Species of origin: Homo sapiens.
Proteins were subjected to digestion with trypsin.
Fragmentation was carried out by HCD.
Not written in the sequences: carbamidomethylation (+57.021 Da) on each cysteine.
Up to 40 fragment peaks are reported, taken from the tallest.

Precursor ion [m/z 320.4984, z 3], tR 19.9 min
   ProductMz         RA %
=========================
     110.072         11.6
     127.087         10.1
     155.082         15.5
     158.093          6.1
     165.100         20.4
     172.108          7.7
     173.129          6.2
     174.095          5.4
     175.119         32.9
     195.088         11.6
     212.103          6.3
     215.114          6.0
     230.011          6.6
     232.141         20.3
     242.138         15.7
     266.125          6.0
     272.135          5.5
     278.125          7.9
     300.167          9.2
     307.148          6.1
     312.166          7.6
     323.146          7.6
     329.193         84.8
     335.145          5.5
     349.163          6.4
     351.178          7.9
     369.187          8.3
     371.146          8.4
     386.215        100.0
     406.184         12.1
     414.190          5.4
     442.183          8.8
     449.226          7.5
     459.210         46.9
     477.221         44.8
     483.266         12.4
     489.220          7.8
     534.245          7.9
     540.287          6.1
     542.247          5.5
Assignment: AGHGPGPGPGR [99%]
Formula: C40H62N16O12
Calculated monoisotopic mass: 958.4733 Da
Matched intensity: 81%
Backbone bonds with an ion: 8 of 10
Protein: Transcriptional adapter 3 (TADA3, O75528)
Residues: 110-120
Taxon: Homo sapiens
Observed mass: 958.473 Da
Labelled peaks:
- 175.119: y1
- 232.141: y2
- 329.193: y3
- 165.100: y3²⁺
- 386.215: y4
- 483.266: y5
- 242.138: y5²⁺
- 540.287: y6
- 266.125: b3
- 323.146: b4
- 477.221: b6
- 158.093: y1-NH3
- 215.114: y2-NH3
- 312.166: y3-NH3
- 369.187: y4-NH3
- 459.210: b6-H2O
- 307.148: b8-H2O²⁺
- 449.226: a6
- 127.087: internal GP-CO
- 155.082: internal GP
- 195.088: internal GH
- 212.103: internal GPG
- 349.163: internal GHGP
- 110.072: immonium H